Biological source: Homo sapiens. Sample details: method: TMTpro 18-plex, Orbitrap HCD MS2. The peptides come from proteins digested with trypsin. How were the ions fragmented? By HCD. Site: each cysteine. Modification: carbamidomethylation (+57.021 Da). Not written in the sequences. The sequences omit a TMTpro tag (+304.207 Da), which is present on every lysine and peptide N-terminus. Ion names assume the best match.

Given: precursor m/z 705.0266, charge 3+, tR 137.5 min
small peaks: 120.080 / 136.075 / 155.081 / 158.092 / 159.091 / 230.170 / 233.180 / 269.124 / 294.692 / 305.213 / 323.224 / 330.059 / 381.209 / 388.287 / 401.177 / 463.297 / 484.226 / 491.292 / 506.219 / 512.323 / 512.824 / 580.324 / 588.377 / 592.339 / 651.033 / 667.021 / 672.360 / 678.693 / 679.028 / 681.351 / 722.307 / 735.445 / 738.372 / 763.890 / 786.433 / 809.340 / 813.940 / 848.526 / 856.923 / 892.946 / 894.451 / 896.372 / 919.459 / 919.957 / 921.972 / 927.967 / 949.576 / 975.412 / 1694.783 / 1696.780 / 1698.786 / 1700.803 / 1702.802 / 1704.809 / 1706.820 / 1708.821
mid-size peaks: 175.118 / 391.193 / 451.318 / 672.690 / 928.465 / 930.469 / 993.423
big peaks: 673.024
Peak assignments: 451.318 = y1 +K; 588.377 = y2 +H; 294.692 = y2++; 735.445 = y3 +F; 848.526 = y4 +L; 949.576 = y5 +T; 580.324 = b3 +SST; 672.360 = parent-H3PO4+++; 120.080 = immonium F; 305.213 = intact tag
Suggested sequence: SSTGS[+79.9663]M[+15.9949]NVTLFHK
Confidence: 85%
Alternatives: another sequence or form, 15%
Modifications: phosphorylation on S5 and oxidation on M6
Chemical formula: C76[13C]14H148N19[15N]4O30PS
Mass error: +0.4 ppm
Intensity explained: 12%
Taxon: Homo sapiens
Precursor neutral mass: 2112.058 Da
Order not shown by the fragments: S1-T3, G4-V8